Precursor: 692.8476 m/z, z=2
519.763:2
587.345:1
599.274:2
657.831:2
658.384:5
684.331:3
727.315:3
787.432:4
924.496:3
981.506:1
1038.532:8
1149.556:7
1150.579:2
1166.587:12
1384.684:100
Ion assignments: 519.763: y10^2; 587.345: y5; 658.384: y6; 684.331: parent-NH3^2; 727.315: b7; 787.432: y7; 924.496: y8; 981.506: y9; 1038.532: y10; 1149.556: y11-NH3; 1166.587: y11; 1384.684: parent
Likeliest peptide: AFQGGHEAAEVLR
Match probability: 0.99
Other possibilities: none close
Modifications: none
Precursor error: -6.4 ppm
Intensity explained: 97%
Bonds covered: 7 of 12
Protein: FAD-binding PCMH-type domain-containing protein (PDIGIT_LOCUS13729, A0A9W4XQH9)
Position in protein: 505-517
Taxon: Periconia digitata
Observed mass: 1383.681 Da

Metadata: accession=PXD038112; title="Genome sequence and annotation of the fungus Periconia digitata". The sample derives from Periconia digitata. Digestion protease: trypsin. The experiment used timsTOF Pro as its mass spectrometer.